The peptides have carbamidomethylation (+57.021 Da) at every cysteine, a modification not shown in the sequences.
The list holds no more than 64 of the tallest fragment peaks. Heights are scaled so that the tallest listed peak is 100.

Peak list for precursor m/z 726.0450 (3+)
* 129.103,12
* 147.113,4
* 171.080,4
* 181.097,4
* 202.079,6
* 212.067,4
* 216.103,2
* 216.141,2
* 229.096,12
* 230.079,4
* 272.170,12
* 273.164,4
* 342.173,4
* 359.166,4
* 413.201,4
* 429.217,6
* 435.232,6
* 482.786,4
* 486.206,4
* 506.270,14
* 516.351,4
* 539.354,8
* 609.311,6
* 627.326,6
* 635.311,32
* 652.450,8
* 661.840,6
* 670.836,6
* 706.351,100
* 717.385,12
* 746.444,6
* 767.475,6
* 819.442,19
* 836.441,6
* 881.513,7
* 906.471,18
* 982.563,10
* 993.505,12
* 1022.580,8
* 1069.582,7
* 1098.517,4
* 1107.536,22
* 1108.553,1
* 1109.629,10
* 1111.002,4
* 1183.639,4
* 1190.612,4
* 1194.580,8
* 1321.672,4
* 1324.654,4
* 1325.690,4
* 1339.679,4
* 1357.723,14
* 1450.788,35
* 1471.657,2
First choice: KPSILIDNTSNSSIAEAYPR
Certainty: very strong
Lower-ranked matches: none close
Formula: C94H154N26O33
Calculated mass: 2175.1172 Da
Error: -1.8 ppm
Explained intensity: 63%
Bonds covered: 14 of 19
Precursor neutral mass: 2175.113 Da
Order taken from the database: K1-L5, P19-R20
Peaks accounted for:
230.079	internal-DN
272.170	y2
435.232	y3
482.786	b9-H2O++
506.270	y4
539.354	b5
627.326	b12-NH3++
635.311	y5
652.450	b6
670.836	b13-NH3++
706.351	y6
767.475	b7
819.442	y7
881.513	b8
906.471	y8
982.563	b9
993.505	y9
1069.582	b10
1107.536	y10
1183.639	b11
1194.580	y11
1339.679	b13-H2O
1357.723	b13

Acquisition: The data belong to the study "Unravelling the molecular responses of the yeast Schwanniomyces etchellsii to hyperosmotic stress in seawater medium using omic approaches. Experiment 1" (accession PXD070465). Digested with trypsin. Mass spectrometer used: TripleTOF 6600+.